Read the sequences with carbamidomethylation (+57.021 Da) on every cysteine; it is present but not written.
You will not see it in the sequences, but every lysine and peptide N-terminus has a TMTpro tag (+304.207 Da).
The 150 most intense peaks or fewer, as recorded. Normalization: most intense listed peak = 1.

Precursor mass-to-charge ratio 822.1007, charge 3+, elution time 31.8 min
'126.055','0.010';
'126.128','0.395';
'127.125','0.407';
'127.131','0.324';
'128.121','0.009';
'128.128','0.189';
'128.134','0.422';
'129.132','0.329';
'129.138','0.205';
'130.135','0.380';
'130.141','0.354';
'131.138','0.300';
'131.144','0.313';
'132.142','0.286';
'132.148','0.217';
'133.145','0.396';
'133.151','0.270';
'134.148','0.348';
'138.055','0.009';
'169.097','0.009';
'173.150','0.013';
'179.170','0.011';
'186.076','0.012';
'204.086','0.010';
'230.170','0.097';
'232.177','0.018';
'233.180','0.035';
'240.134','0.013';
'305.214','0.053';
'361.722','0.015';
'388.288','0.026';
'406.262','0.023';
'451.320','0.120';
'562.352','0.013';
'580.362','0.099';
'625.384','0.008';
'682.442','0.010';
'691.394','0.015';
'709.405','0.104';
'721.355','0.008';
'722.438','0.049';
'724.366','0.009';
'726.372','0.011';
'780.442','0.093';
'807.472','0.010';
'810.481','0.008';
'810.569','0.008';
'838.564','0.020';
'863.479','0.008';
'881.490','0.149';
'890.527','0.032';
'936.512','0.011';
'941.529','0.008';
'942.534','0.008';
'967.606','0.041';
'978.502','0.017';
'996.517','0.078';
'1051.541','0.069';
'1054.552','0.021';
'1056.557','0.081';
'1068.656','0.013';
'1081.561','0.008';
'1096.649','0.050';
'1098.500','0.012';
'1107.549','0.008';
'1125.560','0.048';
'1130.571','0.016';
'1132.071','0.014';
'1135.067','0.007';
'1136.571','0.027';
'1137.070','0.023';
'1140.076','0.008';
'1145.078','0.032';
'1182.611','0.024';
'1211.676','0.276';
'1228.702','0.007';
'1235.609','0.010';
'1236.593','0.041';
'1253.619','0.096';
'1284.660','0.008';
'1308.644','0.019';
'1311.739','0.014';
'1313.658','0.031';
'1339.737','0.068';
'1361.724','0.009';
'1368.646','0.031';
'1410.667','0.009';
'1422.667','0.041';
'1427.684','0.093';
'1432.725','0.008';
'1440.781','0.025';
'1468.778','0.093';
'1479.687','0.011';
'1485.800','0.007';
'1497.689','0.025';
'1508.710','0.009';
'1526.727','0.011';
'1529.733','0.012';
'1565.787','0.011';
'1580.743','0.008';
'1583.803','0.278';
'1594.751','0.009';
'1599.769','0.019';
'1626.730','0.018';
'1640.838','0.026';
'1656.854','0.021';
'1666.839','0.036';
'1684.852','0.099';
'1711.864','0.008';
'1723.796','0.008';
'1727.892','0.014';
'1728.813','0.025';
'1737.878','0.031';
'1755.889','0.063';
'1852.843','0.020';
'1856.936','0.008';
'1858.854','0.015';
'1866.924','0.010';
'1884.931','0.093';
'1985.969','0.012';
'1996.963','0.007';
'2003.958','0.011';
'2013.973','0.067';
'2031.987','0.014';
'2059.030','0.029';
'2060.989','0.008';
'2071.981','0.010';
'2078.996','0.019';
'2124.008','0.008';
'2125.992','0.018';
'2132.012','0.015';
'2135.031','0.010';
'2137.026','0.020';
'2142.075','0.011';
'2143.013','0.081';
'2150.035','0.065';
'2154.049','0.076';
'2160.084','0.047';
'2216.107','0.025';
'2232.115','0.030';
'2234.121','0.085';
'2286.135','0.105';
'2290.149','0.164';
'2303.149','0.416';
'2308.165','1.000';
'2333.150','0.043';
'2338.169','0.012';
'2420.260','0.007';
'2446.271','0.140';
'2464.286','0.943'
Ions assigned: 126.128 reporter ion, 127.125 reporter ion, 127.131 reporter ion, 128.121 reporter ion, 128.128 reporter ion, 128.134 reporter ion, 129.132 reporter ion, 129.138 reporter ion, 130.135 reporter ion, 130.141 reporter ion, 131.138 reporter ion, 131.144 reporter ion, 132.142 reporter ion, 132.148 reporter ion, 133.145 reporter ion, 133.151 reporter ion, 134.148 reporter ion, 305.214 tag ion, 406.262 b1, 451.320 y1, 562.352 y2-H2O, 580.362 y2, 691.394 y3-H2O, 709.405 y3, 780.442 y4, 810.569 a2, 838.564 b2, 863.479 y5-H2O, 881.490 y5, 967.606 b3, 978.502 y6-H2O, 996.517 y6, 1068.656 a4, 1096.649 b4, 1107.549 y7-H2O, 1125.560 y7, 1211.676 b5, 1235.609 y8-H2O, 1236.593 y8-NH3, 1253.619 y8, 1311.739 a6, 1339.737 b6, 1368.646 y9, 1440.781 a7, 1468.778 b7, 1479.687 y10-H2O, 1497.689 y10, 1565.787 b8-H2O, 1583.803 b8, 1626.730 y11, 1656.854 a9, 1666.839 b9-H2O, 1684.852 b9, 1727.892 a10, 1737.878 b10-H2O, 1755.889 b10, 1856.936 a11, 1866.924 b11-H2O, 1884.931 b11, 1985.969 a12, 1996.963 b12-NH3, 2013.973 b12, 2059.030 y12, 2464.286 prec
Putative peptide: TKEEDQEDTAEEK
ID confidence: 0.99
Modified residues: only the fixed ones
Chemical formula: C85[13C]21H173N19[15N]6O40
Precursor mass error: +0.2 ppm
Explained intensity: 70%
Bonds covered: 12 of 12
Taxon: Rattus norvegicus
Neutral mass: 2463.280 Da

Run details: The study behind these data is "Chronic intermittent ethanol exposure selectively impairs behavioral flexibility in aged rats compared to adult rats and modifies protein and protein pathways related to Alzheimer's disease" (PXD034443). Source organism: Rattus norvegicus. Recorded for this sample: material: hippocampus; time: young adult (8 weeks old at start); tmt mix: ethanol gavage and water gavage rats; fraction: 13. Digestion: trypsin. Instrument = Q Exactive HF.